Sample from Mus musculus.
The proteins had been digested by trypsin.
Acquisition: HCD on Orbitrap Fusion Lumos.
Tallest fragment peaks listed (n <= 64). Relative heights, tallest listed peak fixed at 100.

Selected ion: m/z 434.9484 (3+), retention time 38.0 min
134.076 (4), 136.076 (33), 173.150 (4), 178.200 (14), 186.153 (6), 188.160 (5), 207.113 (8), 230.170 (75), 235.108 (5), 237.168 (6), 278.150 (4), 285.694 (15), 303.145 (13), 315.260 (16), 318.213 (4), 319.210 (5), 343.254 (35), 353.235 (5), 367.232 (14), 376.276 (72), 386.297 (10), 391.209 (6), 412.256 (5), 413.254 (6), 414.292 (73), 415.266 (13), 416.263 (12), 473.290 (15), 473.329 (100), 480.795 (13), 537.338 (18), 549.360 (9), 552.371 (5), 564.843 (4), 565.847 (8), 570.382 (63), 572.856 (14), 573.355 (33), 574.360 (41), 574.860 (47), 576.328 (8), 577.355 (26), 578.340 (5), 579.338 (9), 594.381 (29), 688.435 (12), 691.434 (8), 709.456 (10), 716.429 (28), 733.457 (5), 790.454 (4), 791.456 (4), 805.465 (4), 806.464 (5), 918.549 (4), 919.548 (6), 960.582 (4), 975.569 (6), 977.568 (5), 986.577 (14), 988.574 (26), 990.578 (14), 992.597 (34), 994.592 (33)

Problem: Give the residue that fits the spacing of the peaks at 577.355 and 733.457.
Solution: The gap amounts to 156.102; the matching residue is arginine (R) at residue mass 156.101.

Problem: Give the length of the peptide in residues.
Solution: Residue count: 7.

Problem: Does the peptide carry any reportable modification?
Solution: Yes: a TMT 6/10/11-plex tag on the N-terminus and a TMT 6/10/11-plex tag on K7.

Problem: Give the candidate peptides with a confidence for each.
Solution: (tmt)-LAYRPPK(tmt)
Est. probability: 99%
Next best: none close

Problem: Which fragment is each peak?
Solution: immonium Y at 136.076 | int(AY-CO) at 207.113 | intact tag at 230.170 | int(AY) at 235.108 | y(2)²⁺ at 237.168 | y(3)²⁺ at 285.694 | a(1) at 315.260 | b(1) at 343.254 | b(4)²⁺ at 367.232 | y(1) at 376.276 | a(2) at 386.297 | int(AYR) at 391.209 | b(2) at 414.292 | y(2) at 473.329 | y(6)²⁺ at 480.795 | a(3) at 549.360 | y(3)-H2O at 552.371 | y(3) at 570.382 | b(3) at 577.355 | y(4)-NH3 at 709.456 | b(4)-NH3 at 716.429 | b(4) at 733.457 | y(6) at 960.582

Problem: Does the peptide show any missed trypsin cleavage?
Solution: No missed sites.

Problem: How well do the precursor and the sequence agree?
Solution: The expected m/z is 434.9481, making the error +0.6 ppm.

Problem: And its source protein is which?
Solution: Cytochrome c1, heme protein, mitochondrial (Cyc1, Q9D0M3), residues 319 to 325.

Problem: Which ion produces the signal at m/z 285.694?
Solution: m/z: 285.694 | Ion: y(3)²⁺ | Description: the last 3 residues (PPK), charge 2+